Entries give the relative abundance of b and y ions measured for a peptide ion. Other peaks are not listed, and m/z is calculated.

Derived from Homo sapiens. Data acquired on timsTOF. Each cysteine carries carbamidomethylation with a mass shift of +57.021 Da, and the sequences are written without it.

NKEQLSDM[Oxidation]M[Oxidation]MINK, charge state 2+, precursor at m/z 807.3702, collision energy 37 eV
243.145 100 b2+
372.188 59 b3+
374.240 41 y3+
500.246 65 b4+
505.280 48 y4+
652.316 55 y5+
799.351 47 y6+
815.389 60 b7+
1001.410 40 y8+
1114.494 57 y9+
1240.501 63 b10+
1242.553 24 y10+
1371.595 52 y11+

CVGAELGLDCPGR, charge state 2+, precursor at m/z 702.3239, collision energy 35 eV
260.106 41 b2+
317.128 45 b3+
329.193 48 y3+
489.224 29 y4+
517.208 54 b5+
604.251 48 y5+
630.292 75 b6+
687.313 31 b7+
717.335 46 y6+
774.356 54 y7+
800.397 78 b8+
887.440 100 y8+
1016.483 27 y9+
1075.455 25 b10+
1087.520 66 y10+
1144.542 41 y11+
1229.529 19 b12+
1243.610 18 y12+

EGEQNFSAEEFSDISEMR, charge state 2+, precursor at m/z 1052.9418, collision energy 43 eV
306.159 37 y2+
316.114 26 b3+
435.202 16 y3+
444.173 28 b4+
522.234 25 y4+
558.215 52 b5+
635.318 16 y5+
705.284 100 b6+
750.345 38 y6+
792.316 21 b7+
837.377 48 y7+
863.353 22 b8+
984.445 76 y8+
992.396 39 b9+
1113.488 48 y9+
1121.438 18 b10+
1242.531 12 y10+
1268.507 19 b11+
1313.568 55 y11+
1355.539 15 b12+
1400.600 20 y12+
1470.566 19 b13+
1547.668 32 y13+

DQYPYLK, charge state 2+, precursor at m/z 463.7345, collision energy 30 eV
244.093 49 b2+
260.197 61 y2+
407.156 25 b3+
423.260 100 y3+
520.313 89 y4+
667.272 55 b5+
683.376 72 y5+

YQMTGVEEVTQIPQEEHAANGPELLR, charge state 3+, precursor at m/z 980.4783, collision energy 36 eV
292.129 37 b2+
423.170 38 b3+
524.217 35 b4+
581.239 28 b5+
603.815 100 y11++
680.307 47 b6+
684.404 33 y6+
780.892 74 y14++
809.350 27 b7+
837.434 66 y15++
869.484 23 y8+
901.463 50 y16++
938.392 23 b8+
940.521 36 y9+
951.987 56 y17++
1001.521 52 y18++
1037.461 45 b9+
1066.043 69 y19++
1077.580 35 y10+
1130.564 48 y20++
1138.509 20 b10+
1180.098 34 y21++
1208.609 44 y22++
1259.133 40 y23++
1266.567 47 b11+
1324.653 53 y24++
1326.616 31 b24++
1379.651 20 b12+
1388.682 17 y25++

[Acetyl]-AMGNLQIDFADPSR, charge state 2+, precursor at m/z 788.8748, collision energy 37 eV
302.117 42 b3+
359.204 61 y3+
416.160 100 b4+
474.231 28 y4+
529.244 59 b5+
545.268 29 y5+
657.302 26 b6+
692.336 46 y6+
770.387 30 b7+
807.363 91 y7+
885.413 26 b8+
920.447 39 y8+
1032.482 26 b9+
1048.506 35 y9+
1103.519 28 b10+
1161.590 27 y10+
1218.546 20 b11+
1315.599 19 b12+
1332.654 35 y12+
1463.695 41 y13+

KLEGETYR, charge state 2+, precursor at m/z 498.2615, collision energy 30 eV
242.186 21 b2+
338.182 11 y2+
371.229 10 b3+
439.230 16 y3+
557.293 20 b5+
568.273 24 y4+
625.294 51 y5+
658.341 18 b6+
754.337 100 y6+
821.404 10 b7+
867.421 72 y7+